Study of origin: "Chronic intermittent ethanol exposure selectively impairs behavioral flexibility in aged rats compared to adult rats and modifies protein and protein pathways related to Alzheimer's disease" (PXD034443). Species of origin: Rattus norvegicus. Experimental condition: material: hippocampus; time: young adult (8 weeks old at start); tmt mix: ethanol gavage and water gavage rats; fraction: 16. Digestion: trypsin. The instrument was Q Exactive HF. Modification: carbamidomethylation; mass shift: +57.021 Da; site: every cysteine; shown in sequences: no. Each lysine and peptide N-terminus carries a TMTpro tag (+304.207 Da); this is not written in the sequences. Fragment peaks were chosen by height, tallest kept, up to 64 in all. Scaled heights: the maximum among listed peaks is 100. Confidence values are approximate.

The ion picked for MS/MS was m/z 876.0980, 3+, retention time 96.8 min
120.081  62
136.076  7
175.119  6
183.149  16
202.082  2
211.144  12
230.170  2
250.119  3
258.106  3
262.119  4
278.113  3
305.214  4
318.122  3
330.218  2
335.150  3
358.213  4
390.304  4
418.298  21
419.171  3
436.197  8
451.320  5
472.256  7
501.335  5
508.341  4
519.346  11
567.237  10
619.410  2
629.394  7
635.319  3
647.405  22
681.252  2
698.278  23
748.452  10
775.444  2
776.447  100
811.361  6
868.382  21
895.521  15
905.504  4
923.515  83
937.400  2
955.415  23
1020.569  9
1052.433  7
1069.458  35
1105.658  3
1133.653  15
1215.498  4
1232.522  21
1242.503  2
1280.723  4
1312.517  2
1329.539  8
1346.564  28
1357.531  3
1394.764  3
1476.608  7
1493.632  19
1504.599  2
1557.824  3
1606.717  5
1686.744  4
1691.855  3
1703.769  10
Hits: {"ITQEFPLFNYNSGIMMTCR": "99%"}
PTMs: only the fixed ones; Calculated mass: 2625.2714 Da; Matched intensity: 96%; Bonds covered: 18 of 18; From protein: Ras-specific guanine nucleotide-releasing factor 1 (Rasgrf1, P28818); Protein positions: 843-861; Species: Rattus norvegicus; Precursor neutral mass: 2625.272 Da; Stretches of unproven order: none
Annotated peaks: b4 at 776.447, b5 at 923.515, immonium F at 120.081, y9 at 1069.458, y11 at 1346.564, y8 at 955.415, y5 at 698.278, b3 at 647.405, b1 at 418.298, y10 at 1232.522, y7 at 868.382, y12 at 1493.632, int PL-CO at 183.149, b7 at 1133.653, a5 at 895.521, int PL at 211.144, b2 at 519.346, y14 at 1703.769, a4 at 748.452, y4 at 567.237, b6 at 1020.569, y11-NH3 at 1329.539, y3 at 436.197, immonium Y at 136.076, y12-NH3 at 1476.608, int PLFN at 472.256, b3-H2O at 629.394, y9-NH3 at 1052.433, y1 at 175.119, y6 at 811.361, b2-H2O at 501.335, y13 at 1606.717, y14-NH3 at 1686.744, int FN at 262.119, int FPL at 358.213, b8 at 1280.723, b5-H2O at 905.504, a1 at 390.304, y10-NH3 at 1215.498, tag ion at 305.214, y2 at 335.150, b10 at 1557.824, int NY-CO at 250.119, int NY at 278.113, int PLFNY at 635.319, a7 at 1105.658, y2-NH3 at 318.122, int QE at 258.106, y3-NH3 at 419.171, b9 at 1394.764, a3 at 619.410, int NS at 202.082, y5-NH3 at 681.252, y8-H2O at 937.400